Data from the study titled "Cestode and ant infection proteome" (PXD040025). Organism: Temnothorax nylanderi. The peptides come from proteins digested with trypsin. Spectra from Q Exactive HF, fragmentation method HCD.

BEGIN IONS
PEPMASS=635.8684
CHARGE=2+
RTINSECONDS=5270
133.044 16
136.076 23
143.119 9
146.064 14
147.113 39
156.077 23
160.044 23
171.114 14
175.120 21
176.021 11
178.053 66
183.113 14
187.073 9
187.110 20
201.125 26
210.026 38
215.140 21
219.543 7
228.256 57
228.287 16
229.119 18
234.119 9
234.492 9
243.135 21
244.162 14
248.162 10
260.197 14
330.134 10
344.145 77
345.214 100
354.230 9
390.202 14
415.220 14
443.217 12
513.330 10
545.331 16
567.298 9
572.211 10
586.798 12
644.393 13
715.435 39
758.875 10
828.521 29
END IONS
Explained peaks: 143.119 [int. AV-CO], 147.113 [y1], 171.114 [int. AV], 187.110 [int. VS], 201.125 [a2], 229.119 [b2], 248.162 [y2], 344.145 [b3], 345.214 [y3], 415.220 [a4], 443.217 [b4], 545.331 [y5], 644.393 [y6], 715.435 [y7], 828.521 [y8]
Likeliest peptide: LDDVLAVSIPTK
ID confidence: 99%
Modified residues: none
Chemical formula: C57H99N13O19
Monoisotopic mass: 1269.7180 Da
Precursor mass error: +3.3 ppm
Intensity explained: 46%
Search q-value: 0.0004
Precursor neutral mass: 1269.722 Da
Order taken from the database: L1-D2, S8-I9